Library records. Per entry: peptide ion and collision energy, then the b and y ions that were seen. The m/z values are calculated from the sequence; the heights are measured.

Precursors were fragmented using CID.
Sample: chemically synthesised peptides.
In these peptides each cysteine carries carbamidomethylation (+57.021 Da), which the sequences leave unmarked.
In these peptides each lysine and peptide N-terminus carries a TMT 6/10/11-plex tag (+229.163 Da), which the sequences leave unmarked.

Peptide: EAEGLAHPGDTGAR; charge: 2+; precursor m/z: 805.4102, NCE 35
303.178	20	y3
359.213	160	b1
404.225	999	y4
405.696	110	y8++
430.250	110	b2
469.251	20	b7++
517.777	20	b8++
519.252	50	y5
559.292	400	b3
576.274	50	y6
590.789	10	y12++
603.801	40	b10++
616.314	170	b4
626.307	50	y13++
654.325	20	b11++
673.326	839	y7
682.836	40	b12++
718.354	70	b13++
729.398	599	b5
800.435	50	b6
810.385	70	y8
881.422	230	y9
937.494	759	b7
994.506	50	y10
1034.547	20	b8
1051.528	390	y11
1091.568	20	b9
1180.571	100	y12
1206.595	979	b10
1251.608	180	y13
1435.702	80	b13

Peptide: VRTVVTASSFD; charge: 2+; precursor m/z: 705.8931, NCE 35
281.113	130	y2
329.239	40	b1
368.145	20	y3
392.766	50	b5++
443.290	130	b6++
455.177	30	y4
478.808	200	b7++
485.340	30	b2
522.324	410	b8++
526.214	50	y5
541.777	90	y10++
565.840	809	b9++
586.387	60	b3
627.262	60	y6
639.374	999	b10++
685.456	140	b4
726.330	20	y7
784.524	200	b5
825.399	10	y8
885.572	90	b6
926.447	10	y9
956.609	210	b7
1043.641	170	b8
1082.548	40	y10
1130.673	240	b9

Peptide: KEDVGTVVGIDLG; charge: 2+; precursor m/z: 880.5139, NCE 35
417.234	10	y4
474.256	10	y5
544.821	80	b6++
573.324	20	y6
587.428	20	b1
594.355	170	b7++
643.890	260	b8++
672.393	410	y7
716.471	20	b2
728.942	220	b10++
773.440	20	y8
786.456	999	b11++
830.462	50	y9
831.498	120	b3
842.998	320	b12++
929.530	20	y10
930.566	30	b4
987.588	10	b5
1044.557	10	y11
1088.635	30	b6
1187.704	60	b7
1286.772	50	b8
1343.793	20	b9

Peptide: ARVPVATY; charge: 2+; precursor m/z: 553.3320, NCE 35
182.081	138	y1
283.129	215	y2
301.207	31	b1
327.218	46	b4++
354.166	138	y3
376.753	215	b5++
403.232	31	y7++
412.271	323	b6++
453.234	46	y4
457.308	200	b2
462.795	999	b7++
649.356	92	y6
653.430	15	b4
752.498	246	b5
805.457	46	y7
823.535	400	b6
924.583	92	b7

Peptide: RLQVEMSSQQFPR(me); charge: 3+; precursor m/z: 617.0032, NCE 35
189.135	140	y1
193.639	30	b1++
250.181	30	b2++
286.187	330	y2
314.211	90	b3++
345.190	60	y5++
363.745	70	b4++
386.271	70	b1
388.706	30	y6++
428.266	999	b5++
432.222	60	y7++
433.256	260	y3
493.786	450	b6++
497.742	110	y8++
499.355	100	b2
537.302	400	b7++
561.314	450	y4
562.264	260	y9++
580.818	380	b8++
611.798	669	y10++
627.414	80	b3
644.848	470	b9++
675.827	50	y11++
689.373	280	y5
708.877	779	b10++
726.482	80	b4
732.369	50	y12++
776.405	320	y6
782.411	839	b11++
830.938	270	b12++
855.525	180	b5
863.437	549	y7
986.565	70	b6
994.477	330	y8
1073.598	40	b7
1123.520	100	y9
1160.630	50	b8
1222.589	30	y10
1288.688	40	b9